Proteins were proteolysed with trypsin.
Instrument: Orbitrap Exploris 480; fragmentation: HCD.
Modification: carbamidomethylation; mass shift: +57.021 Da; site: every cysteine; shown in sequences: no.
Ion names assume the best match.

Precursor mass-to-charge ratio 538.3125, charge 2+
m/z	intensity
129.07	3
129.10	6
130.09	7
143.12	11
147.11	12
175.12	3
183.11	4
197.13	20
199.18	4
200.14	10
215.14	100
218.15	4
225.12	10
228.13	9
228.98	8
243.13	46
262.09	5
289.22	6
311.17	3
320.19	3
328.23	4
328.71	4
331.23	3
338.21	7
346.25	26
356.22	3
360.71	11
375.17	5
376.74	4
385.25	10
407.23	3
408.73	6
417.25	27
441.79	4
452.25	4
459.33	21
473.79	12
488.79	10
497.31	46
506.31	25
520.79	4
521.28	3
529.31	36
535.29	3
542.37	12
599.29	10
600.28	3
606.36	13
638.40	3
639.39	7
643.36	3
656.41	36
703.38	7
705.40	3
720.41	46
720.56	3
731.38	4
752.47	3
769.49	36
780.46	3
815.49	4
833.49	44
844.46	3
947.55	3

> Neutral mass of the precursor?
With 1.00728 as the proton mass, (m/z − 1.00728) × 2 = 1074.610 Da.

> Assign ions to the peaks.
147.11: y1, 289.22: y2, 346.25: y3, 459.33: y4, 606.36: y5, 720.41: y6, 360.71: y6^2+, 833.49: y7, 417.25: y7^2+, 473.79: y8^2+, 243.13: b2, 356.22: b3, 129.10: y1-18, 130.09: y1-17, 328.23: y3-18, 542.37: y5-64, 656.41: y6-64, 703.38: y6-17, 328.71: y6-64^2+, 769.49: y7-64, 385.25: y7-64^2+, 408.73: y7-17^2+, 441.79: y8-64^2+, 225.12: b2-18, 338.21: b3-18, 452.25: b4-18, 599.29: b5-18, 215.14: a2, 506.31: precursor-64^2+, 529.31: precursor-18^2+, 200.14: internal GK(+14.02), 228.13: internal LN, 262.09: internal NM(+15.99), 375.17: internal LNM(+15.99)

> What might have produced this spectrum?
1) ELLNM(+15.99)IGK(+14.02)K, probability 90%

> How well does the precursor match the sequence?
We calculate m/z 538.3126, so the error is -0.3 ppm.

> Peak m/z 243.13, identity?
The signal at m/z 243.13 is annotated b2: the first 2 residues (EL), charge 1+.

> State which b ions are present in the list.
b2 and b3.

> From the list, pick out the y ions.
y1, y2, y3, y4, y5, y6, y7 and y8.